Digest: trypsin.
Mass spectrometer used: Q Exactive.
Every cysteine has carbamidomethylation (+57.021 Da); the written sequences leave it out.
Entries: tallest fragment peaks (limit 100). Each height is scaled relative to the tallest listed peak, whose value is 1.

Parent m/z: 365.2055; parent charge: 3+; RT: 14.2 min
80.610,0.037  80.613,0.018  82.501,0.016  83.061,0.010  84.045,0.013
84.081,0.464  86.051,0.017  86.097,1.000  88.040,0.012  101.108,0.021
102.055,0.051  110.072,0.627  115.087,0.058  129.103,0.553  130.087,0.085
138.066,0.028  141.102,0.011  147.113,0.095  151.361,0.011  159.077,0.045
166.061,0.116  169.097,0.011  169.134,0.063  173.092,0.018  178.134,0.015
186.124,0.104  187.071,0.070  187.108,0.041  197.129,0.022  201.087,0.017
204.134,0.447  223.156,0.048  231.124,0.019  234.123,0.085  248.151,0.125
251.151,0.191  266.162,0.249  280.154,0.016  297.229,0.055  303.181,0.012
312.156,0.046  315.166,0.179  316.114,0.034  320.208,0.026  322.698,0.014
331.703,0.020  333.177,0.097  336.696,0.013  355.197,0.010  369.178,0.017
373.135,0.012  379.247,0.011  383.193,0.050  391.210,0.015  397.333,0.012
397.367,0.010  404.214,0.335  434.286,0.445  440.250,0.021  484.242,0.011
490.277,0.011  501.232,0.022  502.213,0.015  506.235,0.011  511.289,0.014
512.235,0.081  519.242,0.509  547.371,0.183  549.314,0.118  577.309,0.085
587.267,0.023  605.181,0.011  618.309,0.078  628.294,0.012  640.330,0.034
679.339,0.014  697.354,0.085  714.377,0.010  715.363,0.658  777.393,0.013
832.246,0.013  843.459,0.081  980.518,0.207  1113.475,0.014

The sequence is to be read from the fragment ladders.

The precursor ion at m/z 365.2055 carries charge 3+, so its neutral mass is 1092.595 Da.

Stepping through the y ions from the C-terminus, beginning from water plus a proton (19.018):
y1 147.113: +128.095 = K
y2 204.134: +57.021 = G
y3 333.177: +129.043 = E
y4 404.214: +71.037 = A
y5 519.242: +115.028 = possibly D
y6 618.309: +99.067 = V
y7 715.363: +97.054 = P
y8 843.459: +128.096 = K
y9 980.518: +137.059 = H
Remainder from the last y ion to MH+: 113.08 = L/I

From the N-terminus, the b series, with one proton (1.007) as its origin:
b2 251.151: +250.144 = a gap consistent with H + L/I
b3 379.247: +128.096 = K

Putting the steps together: LHKPV{115.028}AEGK. This is not a full sequence. L = Leu or Ile.

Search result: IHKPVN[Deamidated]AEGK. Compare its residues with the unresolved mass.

115.028 = N[Deamidated] (calculated 115.027)
The peptide's calculated mass is 1092.593 Da.

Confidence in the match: confident, 99%
Fragment ions: 147.113 (y1), 204.134 (y2), 333.177 (y3), 404.214 (y4), 519.242 (y5), 618.309 (y6), 715.363 (y7), 843.459 (y8), 980.518 (y9), 251.151 (b2), 379.247 (b3), 129.103 (y1-H2O), 130.087 (y1-NH3), 186.124 (y2-H2O), 187.108 (y2-NH3), 315.166 (y3-H2O), 501.232 (y5-H2O), 502.213 (y5-NH3), 697.354 (y7-H2O), 336.696 (b6-H2O^2), 223.156 (a2), 159.077 (internal N[Deamidated]A-CO), 169.134 (internal PV-CO), 173.092 (internal AE-CO), 187.071 (internal N[Deamidated]A), 197.129 (internal PV), 201.087 (internal AE), 266.162 (internal HK), 312.156 (internal PVN[Deamidated]), 316.114 (internal N[Deamidated]AE), 373.135 (internal N[Deamidated]AEG), 383.193 (internal PVN[Deamidated]A), 440.250 (internal KPVN[Deamidated]), 512.235 (internal PVN[Deamidated]AE), 84.045 (immonium E-H2O), 84.081 (immonium K-NH3), 86.097 (immonium L/I), 101.108 (immonium K), 102.055 (immonium E), 110.072 (immonium H)